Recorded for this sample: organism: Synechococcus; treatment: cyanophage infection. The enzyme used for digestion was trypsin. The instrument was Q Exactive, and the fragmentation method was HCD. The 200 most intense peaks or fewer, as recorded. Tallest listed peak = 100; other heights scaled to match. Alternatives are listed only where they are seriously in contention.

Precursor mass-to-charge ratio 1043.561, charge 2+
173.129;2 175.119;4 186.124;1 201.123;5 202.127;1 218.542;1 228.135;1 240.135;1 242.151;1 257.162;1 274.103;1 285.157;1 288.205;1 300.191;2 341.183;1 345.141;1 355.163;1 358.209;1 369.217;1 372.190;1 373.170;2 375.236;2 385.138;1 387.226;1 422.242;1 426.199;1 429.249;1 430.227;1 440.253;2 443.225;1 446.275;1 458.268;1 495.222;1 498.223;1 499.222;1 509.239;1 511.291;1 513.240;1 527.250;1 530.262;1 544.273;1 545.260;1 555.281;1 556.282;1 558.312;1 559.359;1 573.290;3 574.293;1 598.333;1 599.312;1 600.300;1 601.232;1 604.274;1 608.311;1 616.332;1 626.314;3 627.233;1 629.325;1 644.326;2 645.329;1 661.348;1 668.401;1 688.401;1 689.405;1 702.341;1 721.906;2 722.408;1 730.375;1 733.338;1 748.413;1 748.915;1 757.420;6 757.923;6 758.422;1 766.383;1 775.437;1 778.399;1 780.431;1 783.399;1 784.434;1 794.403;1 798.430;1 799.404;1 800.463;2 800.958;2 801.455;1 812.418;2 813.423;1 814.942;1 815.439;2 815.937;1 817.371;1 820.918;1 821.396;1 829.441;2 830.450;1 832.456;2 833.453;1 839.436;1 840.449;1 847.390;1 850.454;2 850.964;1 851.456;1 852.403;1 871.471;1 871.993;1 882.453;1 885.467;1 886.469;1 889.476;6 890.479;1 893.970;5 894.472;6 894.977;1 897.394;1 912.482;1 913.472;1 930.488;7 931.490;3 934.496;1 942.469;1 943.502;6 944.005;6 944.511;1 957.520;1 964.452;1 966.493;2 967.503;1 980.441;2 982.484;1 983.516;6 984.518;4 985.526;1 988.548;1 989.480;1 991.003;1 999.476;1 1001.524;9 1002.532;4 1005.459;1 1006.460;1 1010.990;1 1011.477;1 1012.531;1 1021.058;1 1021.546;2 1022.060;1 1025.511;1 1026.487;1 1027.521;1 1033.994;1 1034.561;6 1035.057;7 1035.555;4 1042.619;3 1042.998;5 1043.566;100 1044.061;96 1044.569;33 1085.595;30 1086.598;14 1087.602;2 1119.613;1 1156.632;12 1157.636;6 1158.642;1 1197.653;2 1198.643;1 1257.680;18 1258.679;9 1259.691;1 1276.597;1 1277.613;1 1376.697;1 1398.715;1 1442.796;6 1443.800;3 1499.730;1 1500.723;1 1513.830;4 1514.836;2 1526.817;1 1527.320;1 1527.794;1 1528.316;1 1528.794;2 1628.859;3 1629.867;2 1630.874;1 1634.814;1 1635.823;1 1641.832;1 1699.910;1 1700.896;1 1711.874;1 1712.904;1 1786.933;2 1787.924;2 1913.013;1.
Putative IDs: {"TVVSADAK[+57.0215]TAPVGGSELASLR": 0.90}
Modifications: carbamidomethylation on K8
Chemical formula: C88H152N26O32
Residues whose order the peaks leave open: T1-V2
Peak annotations:
173.129: a2
175.119: y1
201.123: b2
202.127: b2 iso1
257.162: internal-AK[+57.0215]
274.103: internal-SAD
288.205: y2
300.191: b3
345.141: internal-SADA
358.209: y3-17
369.217: b4-18
372.190: internal-DAK[+57.0215]
373.170: internal-VSAD
375.236: y3
387.226: b4
429.249: y4-17
440.253: b5-18
443.225: internal-ADAK[+57.0215]
446.275: y4
458.268: b5
527.250: internal-PVGGSE
555.281: b6-18
556.282: b6-18 iso1
559.359: y5
573.290: b6
574.293: b6 iso1
616.332: a7
626.314: b7-18
644.326: b7
645.329: b7 iso1
688.401: y6
689.405: y6 iso1
721.906: y14^2
722.408: y14^2 iso1
748.413: y15-18^2
748.915: y15-17^2
757.420: y15^2
757.923: y15^2 iso1
758.422: y15^2 iso2
775.437: y7
812.418: b8-17
813.423: b8-17 iso1
814.942: y16^2
815.439: y8-17
820.918: b17^2
829.441: b8
830.450: b8 iso1
832.456: y8
833.453: y8 iso1
850.454: y17^2
850.964: y17^2 iso1
871.471: y9-18
885.467: y18-17^2
889.476: y9
890.479: y9 iso1
893.970: y18^2
894.472: y18^2 iso1
894.977: y18^2 iso2
912.482: b9-18
913.472: b9-17
930.488: b9
931.490: b9 iso1
934.496: y19-18^2
943.502: y19^2
944.005: y19^2 iso1
944.511: y19^2 iso2
983.516: b10-18
984.518: b10-18 iso1
985.526: b10-18 iso2
988.548: y10
1001.524: b10
1002.532: b10 iso1
1034.561: p-18^2
1035.057: p-18^2 iso1
1035.555: p-18^2 iso2
1043.566: p^2
1044.061: p^2 iso1
1044.569: p^2 iso2
1085.595: y11
1086.598: y11 iso1
1087.602: y11 iso2
1156.632: y12
1157.636: y12 iso1
1158.642: y12 iso2
1197.653: b12
1257.680: y13
1258.679: y13 iso1
1259.691: y13 iso2
1398.715: b15
1442.796: y14
1443.800: y14 iso1
1513.830: y15
1514.836: y15 iso1
1628.859: y16
1629.867: y16 iso1
1630.874: y16 iso2
1699.910: y17
1711.874: b18
1786.933: y18
1787.924: y18 iso1